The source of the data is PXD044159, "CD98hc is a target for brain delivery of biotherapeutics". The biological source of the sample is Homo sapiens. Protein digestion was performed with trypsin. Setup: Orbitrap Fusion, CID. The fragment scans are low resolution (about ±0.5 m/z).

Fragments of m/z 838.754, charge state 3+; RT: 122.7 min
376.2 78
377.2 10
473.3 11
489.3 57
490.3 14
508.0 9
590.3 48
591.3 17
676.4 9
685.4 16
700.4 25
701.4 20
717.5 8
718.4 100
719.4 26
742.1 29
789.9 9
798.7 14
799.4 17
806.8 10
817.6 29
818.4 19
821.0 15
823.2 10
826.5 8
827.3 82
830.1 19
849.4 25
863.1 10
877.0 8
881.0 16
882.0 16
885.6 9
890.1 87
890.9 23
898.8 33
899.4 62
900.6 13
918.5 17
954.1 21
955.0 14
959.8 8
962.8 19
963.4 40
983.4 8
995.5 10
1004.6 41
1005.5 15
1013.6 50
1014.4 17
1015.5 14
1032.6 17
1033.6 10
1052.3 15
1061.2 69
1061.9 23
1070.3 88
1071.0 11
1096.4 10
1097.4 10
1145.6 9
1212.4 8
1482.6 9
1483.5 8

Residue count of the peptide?
21 residues.

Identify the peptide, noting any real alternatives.
AHEAC[Carbamidomethyl]GPMEIDSALNTVQTLK[TMT6plex]
Match probability: 0.99

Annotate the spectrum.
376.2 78 y1
377.2 10 y1 isotope
473.3 11 ?
489.3 57 y2
490.3 14 y2 isotope
508.0 9 ?
590.3 48 y3
591.3 17 y3 isotope
676.4 9 b13-H2O^2+
685.4 16 b13^2+
700.4 25 y4-H2O
701.4 20 ?
717.5 8 ?
718.4 100 y4
719.4 26 y4 isotope
742.1 29 b14^2+
789.9 9 b15-H2O^2+
798.7 14 b15^2+
799.4 17 ?
806.8 10 ?
817.6 29 y5
818.4 19 y5 isotope
821.0 15 ?
823.2 10 ?
826.5 8 ?
827.3 82 ?
830.1 19 ?
849.4 25 b16^2+
863.1 10 ?
877.0 8 ?
881.0 16 ?
882.0 16 ?
885.6 9 ?
890.1 87 b17-H2O^2+
890.9 23 ?
898.8 33 ?
899.4 62 b17^2+
900.6 13 ?
918.5 17 y6
954.1 21 b18-H2O^2+
955.0 14 ?
959.8 8 ?
962.8 19 ?
963.4 40 b18^2+
983.4 8 b9
995.5 10 ?
1004.6 41 b19-H2O^2+
1005.5 15 ?
1013.6 50 b19^2+
1014.4 17 ?
1015.5 14 ?
1032.6 17 y7
1033.6 10 y7 isotope
1052.3 15 ?
1061.2 69 b20-H2O^2+
1061.9 23 ?
1070.3 88 b20^2+
1071.0 11 ?
1096.4 10 b10
1097.4 10 ?
1145.6 9 y8
1212.4 8 ?
1482.6 9 b14
1483.5 8 b14 isotope